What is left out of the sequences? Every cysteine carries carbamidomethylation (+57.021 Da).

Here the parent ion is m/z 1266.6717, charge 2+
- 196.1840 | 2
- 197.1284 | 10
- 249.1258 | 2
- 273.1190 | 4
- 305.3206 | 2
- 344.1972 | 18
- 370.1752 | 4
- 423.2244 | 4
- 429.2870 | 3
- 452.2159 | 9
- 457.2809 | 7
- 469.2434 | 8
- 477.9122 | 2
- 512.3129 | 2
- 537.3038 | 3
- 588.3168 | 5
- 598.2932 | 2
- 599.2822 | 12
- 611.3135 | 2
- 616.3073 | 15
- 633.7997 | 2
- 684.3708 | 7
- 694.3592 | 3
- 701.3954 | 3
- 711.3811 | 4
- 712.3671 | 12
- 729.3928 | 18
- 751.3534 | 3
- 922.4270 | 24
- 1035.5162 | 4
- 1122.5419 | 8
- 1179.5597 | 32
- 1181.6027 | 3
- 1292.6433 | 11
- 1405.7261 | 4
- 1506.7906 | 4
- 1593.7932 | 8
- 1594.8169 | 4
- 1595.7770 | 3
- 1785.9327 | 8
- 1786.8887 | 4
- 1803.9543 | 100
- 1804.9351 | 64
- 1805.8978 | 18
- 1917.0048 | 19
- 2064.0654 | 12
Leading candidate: TGNPVFLPISTLLGSIGNQEAFEK [confident]
Modified residues: none | Elemental formula: C115H182N28O36 | Calculated monoisotopic mass: 2531.3272 Da | Mass error: +0.7 ppm | Explained intensity: 76% | Bond coverage: 15 of 23 | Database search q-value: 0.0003 | Neutral mass: 2531.329 Da | Order not shown by the fragments: T1-N3, P8-I9, G17-N18, Q19-A21, F22-K24
Explained peaks:
423.22  y3
751.35  y6
922.43  y8
1035.52  y9
1122.54  y10
1179.56  y11
1292.64  y12
1405.73  y13
1506.79  y14
1593.79  y15
1803.95  y17
1917.00  y18
2064.07  y19
273.12  b3
370.18  b4
469.24  b5
616.31  b6
729.39  b7
694.36  y13-H2O 2+
1785.93  y17-H2O
1786.89  y17-NH3
452.22  b5-NH3
598.29  b6-H2O
599.28  b6-NH3
711.38  b7-H2O
712.37  b7-NH3
588.32  a6
701.40  a7
197.13  int PV
344.20  int PVF
457.28  int PVFL

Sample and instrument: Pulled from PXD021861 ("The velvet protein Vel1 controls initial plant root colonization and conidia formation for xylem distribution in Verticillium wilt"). The sample is from Verticillium dahliae JR2. Sample details: strain: JR2; material: mycelium; medium: potato dextrose medium; time: 72 h growth; extract: GFP-Trap affinity pull-down. Digest: trypsin. Instrument for these spectra: Q Exactive HF. Fragments with a clear isotope pattern were recalculated as singly charged ions.